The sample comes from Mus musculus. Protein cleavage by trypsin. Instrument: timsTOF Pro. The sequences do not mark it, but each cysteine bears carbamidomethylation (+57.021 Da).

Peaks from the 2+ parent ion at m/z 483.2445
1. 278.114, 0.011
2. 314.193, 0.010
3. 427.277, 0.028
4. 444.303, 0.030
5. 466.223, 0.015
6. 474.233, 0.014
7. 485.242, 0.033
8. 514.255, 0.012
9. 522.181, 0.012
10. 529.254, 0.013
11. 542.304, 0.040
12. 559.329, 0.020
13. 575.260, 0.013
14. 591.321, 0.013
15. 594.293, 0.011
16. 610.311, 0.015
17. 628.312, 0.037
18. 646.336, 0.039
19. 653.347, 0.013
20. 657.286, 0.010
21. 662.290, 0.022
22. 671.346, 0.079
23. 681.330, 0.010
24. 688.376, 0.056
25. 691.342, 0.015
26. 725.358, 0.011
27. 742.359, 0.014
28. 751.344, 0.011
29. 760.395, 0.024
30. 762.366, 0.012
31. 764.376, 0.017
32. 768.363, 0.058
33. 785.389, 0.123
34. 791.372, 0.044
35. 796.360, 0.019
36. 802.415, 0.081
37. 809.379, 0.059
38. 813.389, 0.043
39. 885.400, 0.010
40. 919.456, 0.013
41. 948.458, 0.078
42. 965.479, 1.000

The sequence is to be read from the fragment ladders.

Precursor (2+) at m/z 483.2445: neutral mass 964.474 Da.

y ions: C-terminus first, starting mass water plus a proton (19.018):
y ion 444.303: +425.285 = a stretch of undetermined residues
y ion 559.329: +115.026 = D
y ion 688.376: +129.047 = E
y ion 802.415: +114.039 = N
Gap between the last y ion and the whole peptide (MH+): 163.07 = Y

We read the b series from the N-terminus, starting from a proton (1.007):
b2 278.114: +277.107 = possibly N + Y
b4 522.181: +244.067 = possibly D + E
b6 791.372: +269.191 = possibly L/I + R
Spacing between the final b ion and MH+ minus water: 156.10 = R

Combined: YNED{269.191}R. These steps give only the mass of each gap.

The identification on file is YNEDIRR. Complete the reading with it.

IR accounts for the 269.191 gap (calc. 269.185).
Calculated mass 964.473 Da; observed 964.474 Da.

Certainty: 99%
Peaks accounted for:
ion	m/z
precursor+	965.479
y(6)-NH3+	785.389
y(6)+	802.415
y(5)-NH3+	671.346
y(5)+	688.376
b(6)+	791.372
y(4)-NH3+	542.304
y(3)+	444.303
y(3)-NH3+	427.277
y(4)+	559.329
precursor-H2O++	474.233
b(4)+	522.181
b(2)+	278.114
y(2)-NH3+	314.193